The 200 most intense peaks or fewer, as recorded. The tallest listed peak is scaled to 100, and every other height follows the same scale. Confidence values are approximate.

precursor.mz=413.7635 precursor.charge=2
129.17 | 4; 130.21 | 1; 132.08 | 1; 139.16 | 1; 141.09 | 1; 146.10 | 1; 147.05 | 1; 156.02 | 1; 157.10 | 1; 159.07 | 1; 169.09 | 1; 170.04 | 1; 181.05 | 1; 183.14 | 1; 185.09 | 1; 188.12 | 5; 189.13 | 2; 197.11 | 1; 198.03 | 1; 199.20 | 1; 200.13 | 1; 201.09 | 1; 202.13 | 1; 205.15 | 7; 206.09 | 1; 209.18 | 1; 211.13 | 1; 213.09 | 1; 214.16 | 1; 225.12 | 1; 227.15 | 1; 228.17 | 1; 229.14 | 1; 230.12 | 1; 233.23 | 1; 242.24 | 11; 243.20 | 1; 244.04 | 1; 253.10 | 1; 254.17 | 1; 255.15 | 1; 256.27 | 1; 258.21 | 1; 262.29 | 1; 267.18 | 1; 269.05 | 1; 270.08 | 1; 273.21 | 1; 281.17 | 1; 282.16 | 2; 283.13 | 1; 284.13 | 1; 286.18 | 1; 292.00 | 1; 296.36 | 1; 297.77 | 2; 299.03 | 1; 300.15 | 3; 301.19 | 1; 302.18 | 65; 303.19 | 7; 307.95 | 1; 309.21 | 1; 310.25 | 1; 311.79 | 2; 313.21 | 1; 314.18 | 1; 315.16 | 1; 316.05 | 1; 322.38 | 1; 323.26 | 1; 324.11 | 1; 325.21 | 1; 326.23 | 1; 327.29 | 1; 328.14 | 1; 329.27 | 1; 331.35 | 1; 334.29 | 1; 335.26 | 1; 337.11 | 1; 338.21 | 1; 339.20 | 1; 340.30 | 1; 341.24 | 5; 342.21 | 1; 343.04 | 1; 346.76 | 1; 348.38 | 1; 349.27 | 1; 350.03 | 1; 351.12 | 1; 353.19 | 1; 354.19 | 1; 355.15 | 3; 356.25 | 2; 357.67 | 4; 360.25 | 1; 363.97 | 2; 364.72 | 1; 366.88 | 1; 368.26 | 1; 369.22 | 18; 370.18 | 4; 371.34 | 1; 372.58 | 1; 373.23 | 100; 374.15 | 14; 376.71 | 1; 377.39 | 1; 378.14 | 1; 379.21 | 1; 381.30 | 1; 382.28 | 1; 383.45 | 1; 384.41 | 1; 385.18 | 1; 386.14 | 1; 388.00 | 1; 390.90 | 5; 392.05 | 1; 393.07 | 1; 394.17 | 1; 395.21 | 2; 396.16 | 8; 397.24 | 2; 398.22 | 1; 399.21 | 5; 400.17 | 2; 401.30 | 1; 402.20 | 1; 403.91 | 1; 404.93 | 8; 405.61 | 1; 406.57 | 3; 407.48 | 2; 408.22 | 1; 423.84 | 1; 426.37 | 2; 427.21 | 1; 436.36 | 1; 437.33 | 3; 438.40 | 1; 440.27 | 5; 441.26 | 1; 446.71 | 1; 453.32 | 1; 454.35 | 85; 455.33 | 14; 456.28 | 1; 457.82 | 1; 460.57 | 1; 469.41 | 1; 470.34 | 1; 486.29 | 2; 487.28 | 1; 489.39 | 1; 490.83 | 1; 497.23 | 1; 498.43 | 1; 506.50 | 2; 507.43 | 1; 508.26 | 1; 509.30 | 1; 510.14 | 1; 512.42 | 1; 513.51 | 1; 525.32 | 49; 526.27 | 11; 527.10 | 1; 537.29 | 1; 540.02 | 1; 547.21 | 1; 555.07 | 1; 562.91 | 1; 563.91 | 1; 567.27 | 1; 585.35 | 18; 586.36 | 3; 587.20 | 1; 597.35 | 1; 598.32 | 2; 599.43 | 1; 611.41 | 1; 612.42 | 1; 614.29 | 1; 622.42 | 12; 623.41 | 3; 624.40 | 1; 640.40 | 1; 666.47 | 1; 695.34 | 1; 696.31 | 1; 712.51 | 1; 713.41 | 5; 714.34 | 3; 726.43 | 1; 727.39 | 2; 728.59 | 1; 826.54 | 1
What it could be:
1) IKVIAPW, high
Molecular formula: C42H67N9O8 | Theoretical neutral mass: 825.5113 Da | Precursor mass error: +1.4 ppm | Explained intensity: 71% | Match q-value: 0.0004 | Protein match: Argininosuccinate synthase (ASS1, P00966) | Organism: Homo sapiens | Specificity: one end was not made by the enzyme | Residues the ladder does not order: none
Annotation: y1-NH3 (188.12), y1 (205.15), b2 (242.24), y2 (302.18), b3 (341.24), y3-H2O (355.15), y3 (373.23), y3 13C (374.15), p-H2O^2 (404.93), a4 (426.37), b4-NH3 (437.33), b4-NH3 13C (438.40), b4 (454.35), b4 13C (455.33), b5 (525.32), b5 13C (526.27), y5 (585.35), y5 13C (586.36), b6 (622.42), b6 13C (623.41), y6 (713.41), y6 13C (714.34)

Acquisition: The specimen is from Homo sapiens. The sample: method: Orbitrap Fusion Lumos, chymotrypsin digest, CID. Enzymatic digestion was performed using chymotrypsin. Note that fragmentation was by CID. Fragments were measured at unit resolution, so match them within 0.5 m/z.